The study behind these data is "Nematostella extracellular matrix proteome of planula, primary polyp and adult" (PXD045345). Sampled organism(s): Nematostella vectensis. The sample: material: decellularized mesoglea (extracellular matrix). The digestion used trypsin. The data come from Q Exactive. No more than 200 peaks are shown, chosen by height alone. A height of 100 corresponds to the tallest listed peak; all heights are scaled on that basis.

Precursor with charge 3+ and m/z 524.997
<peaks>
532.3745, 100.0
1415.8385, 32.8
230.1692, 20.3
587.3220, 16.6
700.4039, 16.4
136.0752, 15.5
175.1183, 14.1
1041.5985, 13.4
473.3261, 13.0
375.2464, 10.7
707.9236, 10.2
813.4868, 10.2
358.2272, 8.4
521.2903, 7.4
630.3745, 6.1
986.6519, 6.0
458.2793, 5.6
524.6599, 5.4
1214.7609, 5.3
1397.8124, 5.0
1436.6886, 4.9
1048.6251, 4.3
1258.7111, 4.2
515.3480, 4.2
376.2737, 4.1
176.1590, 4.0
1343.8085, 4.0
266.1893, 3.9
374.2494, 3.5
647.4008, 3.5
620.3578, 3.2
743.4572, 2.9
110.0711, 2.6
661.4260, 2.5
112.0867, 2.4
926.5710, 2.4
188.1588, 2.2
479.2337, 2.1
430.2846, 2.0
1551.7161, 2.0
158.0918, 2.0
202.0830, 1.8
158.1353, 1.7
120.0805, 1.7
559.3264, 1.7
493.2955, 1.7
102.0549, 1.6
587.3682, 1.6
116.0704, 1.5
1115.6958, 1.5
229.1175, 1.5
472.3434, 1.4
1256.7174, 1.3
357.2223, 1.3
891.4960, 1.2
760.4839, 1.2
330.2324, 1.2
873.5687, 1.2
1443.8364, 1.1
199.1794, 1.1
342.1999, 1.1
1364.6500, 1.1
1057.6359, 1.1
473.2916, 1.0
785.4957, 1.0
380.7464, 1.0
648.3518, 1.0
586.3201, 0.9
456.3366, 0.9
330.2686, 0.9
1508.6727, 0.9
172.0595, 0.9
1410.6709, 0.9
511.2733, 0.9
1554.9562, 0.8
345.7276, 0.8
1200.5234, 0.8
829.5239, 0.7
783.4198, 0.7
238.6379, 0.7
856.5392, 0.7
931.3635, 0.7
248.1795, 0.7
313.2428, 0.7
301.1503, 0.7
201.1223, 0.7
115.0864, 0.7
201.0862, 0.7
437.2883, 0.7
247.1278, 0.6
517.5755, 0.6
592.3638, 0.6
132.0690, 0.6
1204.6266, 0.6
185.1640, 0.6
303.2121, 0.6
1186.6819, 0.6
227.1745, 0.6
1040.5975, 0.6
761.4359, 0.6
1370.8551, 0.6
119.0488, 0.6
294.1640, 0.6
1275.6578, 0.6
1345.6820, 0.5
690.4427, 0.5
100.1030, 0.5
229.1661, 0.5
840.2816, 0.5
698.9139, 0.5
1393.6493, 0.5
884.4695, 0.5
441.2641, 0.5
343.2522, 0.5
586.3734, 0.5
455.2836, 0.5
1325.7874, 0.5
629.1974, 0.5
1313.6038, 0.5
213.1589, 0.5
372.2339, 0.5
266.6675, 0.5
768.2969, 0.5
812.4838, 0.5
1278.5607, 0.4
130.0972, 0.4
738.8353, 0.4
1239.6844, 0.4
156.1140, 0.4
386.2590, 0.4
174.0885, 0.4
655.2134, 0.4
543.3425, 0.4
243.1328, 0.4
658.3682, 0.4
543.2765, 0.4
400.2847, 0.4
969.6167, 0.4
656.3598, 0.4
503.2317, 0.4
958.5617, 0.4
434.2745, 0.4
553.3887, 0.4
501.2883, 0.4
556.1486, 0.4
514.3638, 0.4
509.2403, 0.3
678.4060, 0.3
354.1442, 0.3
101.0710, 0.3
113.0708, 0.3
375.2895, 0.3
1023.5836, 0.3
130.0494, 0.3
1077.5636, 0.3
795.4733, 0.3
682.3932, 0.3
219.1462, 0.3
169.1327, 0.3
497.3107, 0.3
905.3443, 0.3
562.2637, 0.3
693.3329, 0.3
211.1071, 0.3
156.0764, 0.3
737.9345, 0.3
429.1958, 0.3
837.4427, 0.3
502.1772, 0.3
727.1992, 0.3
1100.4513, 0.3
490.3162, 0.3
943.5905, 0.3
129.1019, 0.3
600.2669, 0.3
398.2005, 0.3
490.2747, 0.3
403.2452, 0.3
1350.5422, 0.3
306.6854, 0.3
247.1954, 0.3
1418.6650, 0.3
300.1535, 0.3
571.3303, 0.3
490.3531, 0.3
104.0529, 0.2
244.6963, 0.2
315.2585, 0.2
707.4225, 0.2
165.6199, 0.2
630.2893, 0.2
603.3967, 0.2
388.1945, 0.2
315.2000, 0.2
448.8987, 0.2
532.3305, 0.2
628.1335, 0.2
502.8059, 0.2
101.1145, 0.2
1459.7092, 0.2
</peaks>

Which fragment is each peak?
y1 +R (175.1183), y2 +K(+229.16) (532.3745), y3 +D (647.4008), y4 +I (760.4839), y4++ (380.7464), y5 +L (873.5687), y5++ (437.2883), y6 +L (986.6519), y7 +E (1115.6958), y8 +V (1214.7609), b2 +(+229.16)-EV (458.2793), b3 +E (587.3220), b4 +L (700.4039), b5 +L (813.4868), b6 +I (926.5710), b7 +D (1041.5985), y1-NH3 (158.0918), y2-H2O (514.3638), y2-NH3 (515.3480), y3-NH3 (630.3745), y3-H2O++ (315.2000), y4-NH3 (743.4572), y4-NH3++ (372.2339), y5-NH3 (856.5392), y6-NH3 (969.6167), b4-H2O (682.3932), b5-H2O (795.4733), b7-H2O (1023.5836), a2 (430.2846), a3 (559.3264), a5 (785.4957), internal-LL-CO (199.1794), internal-VE-CO (201.1223), internal-VE-H2O (211.1071), internal-LL (227.1745), internal-VE (229.1175), internal-EL (243.1328), internal-VEL (342.1999), internal-VELL (455.2836), internal-DK(+229.16) (473.2916), internal-IDK(+229.16) (586.3734), Imm-E (102.0549), Imm-R-NH3 (112.0867), intact tag (230.1692)

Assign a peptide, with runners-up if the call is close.
(+229.16)-EVELLIDK(+229.16)R
Posterior probability: 0.99

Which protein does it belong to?
Ubiquitin carboxyl-terminal hydrolase 47 C-terminal domain-containing protein (NEMVEDRAFT_v1g223984, A7T8Z5), residues 21 to 29.